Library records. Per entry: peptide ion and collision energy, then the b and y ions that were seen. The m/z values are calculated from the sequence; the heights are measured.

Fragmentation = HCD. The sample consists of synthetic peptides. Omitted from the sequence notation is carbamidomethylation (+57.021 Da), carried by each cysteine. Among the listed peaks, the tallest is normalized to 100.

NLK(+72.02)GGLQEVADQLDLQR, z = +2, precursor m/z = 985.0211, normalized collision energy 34
175.119[100] y1 | 228.134[29] b2 | 416.262[29] y3 | 428.250[36] b3 | 531.289[17] y4
772.431[38] y6 | 777.394[17] b14++ | 887.458[28] y7 | 958.495[33] y8 | 1057.564[29] y9
1186.606[28] y10 | 1314.665[26] y11 | 1541.792[58] y14

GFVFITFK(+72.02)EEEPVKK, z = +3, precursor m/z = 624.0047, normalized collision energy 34
147.113[32] y1 | 205.097[100] b2 | 275.208[25] y2 | 304.166[32] b3 | 471.329[78] y4
529.790[19] y8++ | 600.372[10] y5 | 603.324[27] y9++ | 653.848[34] y10++ | 710.390[14] y11++
729.414[29] y6 | 783.924[12] y12++ | 858.457[58] y7 | 1058.573[64] y8 | 1205.641[44] y9
1306.689[58] y10 | 1419.773[7] y11

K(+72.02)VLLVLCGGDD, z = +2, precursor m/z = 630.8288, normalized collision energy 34
134.045[24] y1 | 249.072[58] y2 | 300.192[46] b2 | 306.093[11] y3 | 363.115[25] y4
413.276[100] b3 | 526.360[51] b4 | 625.428[47] b5 | 735.298[9] y7 | 738.512[11] b6

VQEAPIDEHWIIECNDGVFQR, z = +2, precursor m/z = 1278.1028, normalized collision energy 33
175.119[26] y1 | 228.134[38] b2 | 357.177[32] b3 | 428.214[17] b4 | 450.246[11] y3
606.336[100] y5 | 721.363[5] y6 | 835.406[11] y7 | 837.396[10] y13++ | 995.436[35] y8
1019.479[12] b9 | 1064.500[27] y17++ | 1100.018[9] y18++ | 1124.479[51] y9 | 1205.559[15] b10
1237.563[71] y10 | 1318.643[11] b11 | 1350.647[63] y11 | 1536.726[45] y12 | 1673.785[18] y13
1802.828[8] y14 | 1917.855[6] y15

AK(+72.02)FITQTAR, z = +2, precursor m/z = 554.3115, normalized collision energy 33
175.119[8] y1 | 246.156[2] y2 | 272.160[35] b2 | 347.204[3] y3 | 419.229[12] b3
475.262[6] y4 | 518.793[2] y8++ | 576.310[29] y5 | 633.361[1] b5 | 689.394[34] y6
836.462[100] y7 | 1036.579[1] y8

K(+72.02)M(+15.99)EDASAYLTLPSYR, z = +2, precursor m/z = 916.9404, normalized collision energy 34
175.119[100] y1 | 338.182[13] y2 | 348.159[20] b2 | 425.245[9] y7++ | 522.267[67] y4
542.295[14] y9++ | 592.228[13] b4 | 635.351[14] y5 | 736.399[16] y6 | 849.483[15] y7
1012.546[20] y8 | 1083.583[13] y9 | 1170.615[22] y10 | 1241.652[12] y11 | 1485.722[13] y13

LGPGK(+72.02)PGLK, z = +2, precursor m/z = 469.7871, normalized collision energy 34
147.113[51] y1 | 171.113[9] b2 | 260.197[4] y2 | 268.166[8] b3 | 307.697[1] y5++
317.218[3] y3 | 325.187[2] b4 | 384.734[100] y7++ | 414.271[83] y4 | 525.303[5] b5
614.387[9] y5 | 622.356[6] b6 | 671.409[49] y6 | 679.377[2] b7 | 768.461[22] y7
825.483[29] y8

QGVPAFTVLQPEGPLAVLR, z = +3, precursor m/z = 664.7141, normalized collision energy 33
175.119[8] y1 | 186.087[3] b2 | 285.156[8] b3 | 288.203[3] y2 | 334.726[1] y6++
387.271[2] y3 | 453.246[2] b5 | 458.309[5] y4 | 476.285[9] y9++ | 571.393[1] y5
600.314[5] b6 | 668.445[9] y6 | 701.362[10] b7 | 725.467[28] y7 | 800.430[8] b8
854.493[10] y16++ | 854.509[10] y8 | 913.514[1] b9 | 951.562[100] y9 | 1079.621[11] y10
1192.705[5] y11